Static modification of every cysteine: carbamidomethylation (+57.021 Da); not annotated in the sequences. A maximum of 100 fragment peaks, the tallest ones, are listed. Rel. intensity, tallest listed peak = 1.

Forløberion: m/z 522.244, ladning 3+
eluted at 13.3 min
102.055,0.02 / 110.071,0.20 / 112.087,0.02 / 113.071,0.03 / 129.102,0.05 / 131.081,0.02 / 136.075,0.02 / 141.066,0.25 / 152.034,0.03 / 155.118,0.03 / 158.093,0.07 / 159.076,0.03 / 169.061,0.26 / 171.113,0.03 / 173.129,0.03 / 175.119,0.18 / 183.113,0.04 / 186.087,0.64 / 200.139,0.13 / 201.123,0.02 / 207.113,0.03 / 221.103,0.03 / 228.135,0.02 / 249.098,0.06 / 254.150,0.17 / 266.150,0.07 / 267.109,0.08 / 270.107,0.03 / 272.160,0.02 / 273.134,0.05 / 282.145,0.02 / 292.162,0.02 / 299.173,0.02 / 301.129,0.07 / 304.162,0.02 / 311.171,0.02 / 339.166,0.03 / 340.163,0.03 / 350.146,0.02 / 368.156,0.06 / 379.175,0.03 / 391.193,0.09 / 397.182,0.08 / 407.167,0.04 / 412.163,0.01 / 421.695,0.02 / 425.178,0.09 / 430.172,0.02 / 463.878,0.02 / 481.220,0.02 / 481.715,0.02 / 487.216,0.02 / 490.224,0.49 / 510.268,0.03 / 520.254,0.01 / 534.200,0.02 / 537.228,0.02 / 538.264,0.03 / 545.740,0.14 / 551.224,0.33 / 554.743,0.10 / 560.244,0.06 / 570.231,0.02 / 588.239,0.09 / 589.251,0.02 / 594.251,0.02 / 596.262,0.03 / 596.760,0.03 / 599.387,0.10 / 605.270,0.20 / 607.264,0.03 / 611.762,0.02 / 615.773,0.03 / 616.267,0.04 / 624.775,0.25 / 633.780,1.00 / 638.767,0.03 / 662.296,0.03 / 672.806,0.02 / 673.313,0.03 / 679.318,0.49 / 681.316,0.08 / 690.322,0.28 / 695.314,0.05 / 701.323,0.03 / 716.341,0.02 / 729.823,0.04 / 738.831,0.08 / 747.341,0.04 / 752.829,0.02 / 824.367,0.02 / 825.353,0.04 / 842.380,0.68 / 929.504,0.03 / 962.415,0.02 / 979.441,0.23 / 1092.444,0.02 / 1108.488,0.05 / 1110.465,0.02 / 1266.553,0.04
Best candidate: ANIGTEHYKCSER
Probability correct: 0.99
PTMs: only the fixed ones
Bond coverage: 12 of 12
Ion assignments:
- Imm-E, 102.055
- Imm-H, 110.071
- Imm-R-NH3, 112.087
- GT-CO internal, 131.081
- Imm-Y, 136.075
- GT-H2O internal, 141.066
- a2, 158.093
- GT internal, 159.076
- b2-NH3, 169.061
- IG internal, 171.113
- y1, 175.119
- b2, 186.087
- NI-CO internal, 200.139
- NI internal, 228.135
- IGT-H2O internal, 254.150
- y4-H2O 2+, 267.109
- IGT internal, 272.160
- HY-CO internal, 273.134
- b3-NH3, 282.145
- b3, 299.173
- HY internal, 301.129
- y2, 304.162
- b4-NH3, 339.166
- y5 2+, 340.163
- TEH-H2O internal, 350.146
- TEH internal, 368.156
- y3, 391.193
- EHY-H2O internal, 412.163
- y6 2+, 421.695
- GTEH internal, 425.178
- EHY internal, 430.172
- y7-H2O 2+, 481.220
- y7-NH3 2+, 481.715
- y7 2+, 490.224
- y4-NH3, 534.200
- y8-H2O 2+, 545.740
- y4, 551.224
- y8 2+, 554.743
- HYKC internal, 589.251
- y9-H2O 2+, 596.262
- y9-NH3 2+, 596.760
- y9 2+, 605.270
- y10-H2O 2+, 624.775
- y10 2+, 633.780
- y5-NH3, 662.296
- y5, 679.318
- y11-H2O 2+, 681.316
- y11 2+, 690.322
- y12-NH3 2+, 738.831
- y12 2+, 747.341
- y6-H2O, 824.367
- y6-NH3, 825.353
- y6, 842.380
- y7-NH3, 962.415
- y7, 979.441
- y8, 1108.488
- y10, 1266.553

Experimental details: Conditions of this sample: run type: standard. Tandem mass spectra were obtained by HCD. No biological sample was used; the peptides were synthesised.